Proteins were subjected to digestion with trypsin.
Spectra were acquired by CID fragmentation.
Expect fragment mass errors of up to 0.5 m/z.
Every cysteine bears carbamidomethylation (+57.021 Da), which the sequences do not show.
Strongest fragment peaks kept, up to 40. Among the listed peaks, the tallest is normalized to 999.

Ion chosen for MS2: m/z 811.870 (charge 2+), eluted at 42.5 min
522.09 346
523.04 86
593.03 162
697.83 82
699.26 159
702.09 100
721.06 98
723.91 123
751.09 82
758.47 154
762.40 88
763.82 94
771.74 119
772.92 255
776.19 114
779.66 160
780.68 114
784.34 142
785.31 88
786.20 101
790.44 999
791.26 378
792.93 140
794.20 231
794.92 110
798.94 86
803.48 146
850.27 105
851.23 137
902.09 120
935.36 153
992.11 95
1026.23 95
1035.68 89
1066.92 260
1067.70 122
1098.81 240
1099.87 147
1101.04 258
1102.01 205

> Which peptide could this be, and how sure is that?
DLSADEAAEQASIM(+15.99)R 99%

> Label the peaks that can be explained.
522.09: y4, 593.03: y5, 721.06: y6, 850.27: y7, 992.11: y9, 697.83: y13++, 702.09: b7, 772.92: b8, 902.09: b9, 1101.04: b11, 523.04: y4 iso1, 1102.01: b11 iso1

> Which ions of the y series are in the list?
y4, y5, y6, y7, y9 and y13.

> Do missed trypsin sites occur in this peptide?
No.

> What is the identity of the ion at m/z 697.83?
Identity of m/z 697.83: y13++ - the last 13 residues (SADEAAEQASIMR), charge 2+.

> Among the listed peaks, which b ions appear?
b7, b8, b9 and b11.